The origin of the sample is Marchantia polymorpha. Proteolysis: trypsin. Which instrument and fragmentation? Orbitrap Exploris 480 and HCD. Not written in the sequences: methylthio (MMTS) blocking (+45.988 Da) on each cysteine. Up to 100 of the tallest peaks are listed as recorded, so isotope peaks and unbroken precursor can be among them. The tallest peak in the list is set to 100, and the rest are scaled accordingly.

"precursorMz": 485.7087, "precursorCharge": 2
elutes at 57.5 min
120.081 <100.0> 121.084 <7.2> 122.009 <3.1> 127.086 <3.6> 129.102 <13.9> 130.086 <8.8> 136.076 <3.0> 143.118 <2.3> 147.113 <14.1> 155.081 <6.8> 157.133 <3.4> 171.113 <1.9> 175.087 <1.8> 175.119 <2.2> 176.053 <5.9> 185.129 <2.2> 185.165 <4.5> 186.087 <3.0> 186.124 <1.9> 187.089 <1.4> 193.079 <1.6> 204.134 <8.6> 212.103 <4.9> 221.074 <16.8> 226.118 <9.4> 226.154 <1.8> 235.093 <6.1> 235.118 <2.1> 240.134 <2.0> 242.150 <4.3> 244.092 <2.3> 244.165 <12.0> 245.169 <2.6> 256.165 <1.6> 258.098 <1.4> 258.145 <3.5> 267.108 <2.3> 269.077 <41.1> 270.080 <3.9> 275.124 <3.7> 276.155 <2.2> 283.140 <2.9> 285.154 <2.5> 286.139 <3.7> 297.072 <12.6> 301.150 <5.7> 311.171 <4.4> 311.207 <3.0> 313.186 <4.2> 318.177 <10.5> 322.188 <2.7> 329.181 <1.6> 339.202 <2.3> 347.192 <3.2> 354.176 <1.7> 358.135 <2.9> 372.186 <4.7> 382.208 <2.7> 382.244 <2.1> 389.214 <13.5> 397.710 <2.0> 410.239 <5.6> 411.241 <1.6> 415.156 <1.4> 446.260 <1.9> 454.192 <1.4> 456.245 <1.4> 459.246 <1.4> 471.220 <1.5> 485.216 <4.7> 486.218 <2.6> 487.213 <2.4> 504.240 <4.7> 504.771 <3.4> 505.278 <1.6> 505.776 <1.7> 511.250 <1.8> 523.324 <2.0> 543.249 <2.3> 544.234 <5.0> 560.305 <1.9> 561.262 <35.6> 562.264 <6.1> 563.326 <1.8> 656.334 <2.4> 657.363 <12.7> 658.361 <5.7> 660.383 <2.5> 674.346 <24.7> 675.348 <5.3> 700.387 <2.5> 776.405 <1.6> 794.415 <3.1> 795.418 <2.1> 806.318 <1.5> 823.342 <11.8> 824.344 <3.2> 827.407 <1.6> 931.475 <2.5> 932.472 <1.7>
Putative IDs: {"FCIGDANGK": 0.99}
Mods: only the fixed ones
Precursor mass error: -2.0 ppm
Share of listed intensity explained: 62%
Observed mass: 969.403 Da
Specificity: one end was not made by the enzyme
Fragment matches:
147.11: y1
204.13: y2
318.18: y3
389.21: y4
504.24: y5
561.26: y6
674.35: y7
823.34: y8
297.07: b2
129.10: y1-18
130.09: y1-17
186.12: y2-18
301.15: y3-17
372.19: y4-17
543.25: y6-18
544.23: y6-17
656.33: y7-18
806.32: y8-17
269.08: a2
143.12: internal IG-28
171.11: internal IG
186.09: internal AN
244.09: internal GDA
286.14: internal IGD
358.14: internal GDAN
120.08: imm F
121.08: imm F isotope
270.08: a2 isotope
562.26: y6 isotope
675.35: y7 isotope
824.34: y8 isotope